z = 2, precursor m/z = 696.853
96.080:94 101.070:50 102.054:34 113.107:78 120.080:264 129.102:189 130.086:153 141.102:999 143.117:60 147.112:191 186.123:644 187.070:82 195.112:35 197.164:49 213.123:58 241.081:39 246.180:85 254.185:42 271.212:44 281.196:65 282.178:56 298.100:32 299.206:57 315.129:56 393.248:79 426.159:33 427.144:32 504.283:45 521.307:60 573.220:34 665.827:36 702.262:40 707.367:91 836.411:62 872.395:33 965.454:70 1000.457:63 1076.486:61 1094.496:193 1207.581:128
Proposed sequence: [+57.0215]-KLEEEGEQFVK
How sure: 0.90
Formula: C61H97N15O22 | Theoretical neutral mass: 1391.6933 Da | Intensity explained: 63% | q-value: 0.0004 | Residues the ladder does not order: G6-E7
Annotated peaks: 147.112 -> y1, 246.180 -> y2, 393.248 -> y3, 521.307 -> y4, 707.367 -> y6, 836.411 -> y7, 965.454 -> y8, 1094.496 -> y9, 1207.581 -> y10, 186.123 -> b1, 299.206 -> b2, 872.395 -> b7, 1000.457 -> b8, 129.102 -> y1-H2O, 130.086 -> y1-NH3, 504.283 -> y4-NH3, 1076.486 -> y9-H2O, 281.196 -> b2-H2O, 282.178 -> b2-NH3, 271.212 -> a2, 187.070 -> int EG, 315.129 -> int GEQ, 101.070 -> Imm-Q, 102.054 -> Imm-E, 120.080 -> Imm-F

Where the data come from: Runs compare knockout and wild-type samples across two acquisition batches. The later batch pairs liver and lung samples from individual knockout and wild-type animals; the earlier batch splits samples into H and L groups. The proteins had been digested by trypsin. The peptide ions were fragmented by HCD.